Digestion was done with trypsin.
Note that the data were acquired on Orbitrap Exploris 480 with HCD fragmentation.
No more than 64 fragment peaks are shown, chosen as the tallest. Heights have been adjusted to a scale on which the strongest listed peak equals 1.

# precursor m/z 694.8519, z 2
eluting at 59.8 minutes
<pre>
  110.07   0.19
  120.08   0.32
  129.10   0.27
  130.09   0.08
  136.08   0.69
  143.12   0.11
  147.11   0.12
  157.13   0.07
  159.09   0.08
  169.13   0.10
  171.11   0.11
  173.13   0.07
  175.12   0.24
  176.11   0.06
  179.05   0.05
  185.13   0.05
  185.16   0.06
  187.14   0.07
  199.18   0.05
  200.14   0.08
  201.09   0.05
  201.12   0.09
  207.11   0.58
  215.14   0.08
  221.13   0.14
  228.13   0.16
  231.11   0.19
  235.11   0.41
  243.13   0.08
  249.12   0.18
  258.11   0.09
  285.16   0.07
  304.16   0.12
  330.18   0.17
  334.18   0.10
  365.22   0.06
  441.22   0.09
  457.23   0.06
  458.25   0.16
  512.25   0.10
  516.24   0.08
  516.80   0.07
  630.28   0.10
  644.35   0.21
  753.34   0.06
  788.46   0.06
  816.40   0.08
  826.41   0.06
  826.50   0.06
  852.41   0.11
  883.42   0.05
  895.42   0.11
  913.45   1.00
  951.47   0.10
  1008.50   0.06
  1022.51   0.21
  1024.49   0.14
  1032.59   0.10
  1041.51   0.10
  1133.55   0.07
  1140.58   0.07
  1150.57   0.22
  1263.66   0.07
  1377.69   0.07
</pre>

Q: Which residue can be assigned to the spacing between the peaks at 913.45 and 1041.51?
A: The observed gap, 128.06, agrees with the residue mass of glutamine (Q), 128.06.

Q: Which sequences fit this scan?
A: FTVQPGDSVPWR
Certainty: 99%
Also possible: n/a

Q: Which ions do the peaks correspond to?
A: {"imm(F)": 120.08, "imm(W)": 159.09, "y1+": 175.12, "a2+": 221.13, "b2-H2O+": 231.11, "b2+": 249.12, "b3-H2O+": 330.18, "y3-NH3+": 441.22, "y8++": 457.23, "y3+": 458.25, "y9-H2O++": 512.25, "y5+": 644.35, "y7+": 816.40, "y8+": 913.45, "y9-NH3+": 1024.49, "y9+": 1041.51, "y10+": 1140.58}

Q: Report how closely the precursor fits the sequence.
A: The error is +0.6 ppm, given a calculated m/z of 694.8515.